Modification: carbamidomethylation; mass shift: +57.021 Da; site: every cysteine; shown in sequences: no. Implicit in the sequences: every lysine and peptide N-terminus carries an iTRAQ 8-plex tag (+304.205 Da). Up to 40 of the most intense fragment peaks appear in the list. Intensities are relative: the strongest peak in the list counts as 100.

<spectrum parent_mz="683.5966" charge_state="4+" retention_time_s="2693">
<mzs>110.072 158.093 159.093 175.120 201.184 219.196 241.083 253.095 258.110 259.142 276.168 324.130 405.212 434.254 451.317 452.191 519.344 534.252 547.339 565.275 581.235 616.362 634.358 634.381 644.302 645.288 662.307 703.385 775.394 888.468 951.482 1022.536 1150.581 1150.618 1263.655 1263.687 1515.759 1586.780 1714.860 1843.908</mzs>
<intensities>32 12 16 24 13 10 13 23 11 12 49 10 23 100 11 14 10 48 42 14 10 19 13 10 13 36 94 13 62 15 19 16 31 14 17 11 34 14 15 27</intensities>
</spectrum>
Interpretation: ELSSTEAQLHDAQELLQEETR (confidence 99%)
PTMs: only the fixed ones | Precursor error: -1.5 ppm | Share of listed intensity explained: 87% | From protein: Myosin heavy chain 14 (MYH14, A0ABI8A7B1) | Residues: 1277-1297 | Organism: Felis catus | Stretches of unproven order: S4-E6, H10-D11
Peaks accounted for: immonium H (110.072); y1-NH3 (158.093); y1 (175.120); int HD (253.095); int QE (258.110); y2-NH3 (259.142); y2 (276.168); int HDA (324.130); y3 (405.212); b1 (434.254); int HDAQ (452.191); a2 (519.344); y4 (534.252); b2 (547.339); b3-H2O (616.362); b3 (634.381); y5-H2O (644.302); y5-NH3 (645.288); y5 (662.307); b4-H2O (703.385); y6 (775.394); y7 (888.468); b6 (951.482); b7 (1022.536); b8 (1150.581); b9 (1263.687); b11 (1515.759); b12 (1586.780); b13 (1714.860); b14 (1843.908)

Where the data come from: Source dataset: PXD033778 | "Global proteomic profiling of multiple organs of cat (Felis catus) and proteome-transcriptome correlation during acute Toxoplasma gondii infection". The sample was sourced from Felis catus. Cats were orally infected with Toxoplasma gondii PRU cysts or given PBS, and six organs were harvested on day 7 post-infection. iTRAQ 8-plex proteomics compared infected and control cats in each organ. The sample: time: 7 days post-infection. Enzyme used for proteolysis: trypsin. The data come from TripleTOF 5600.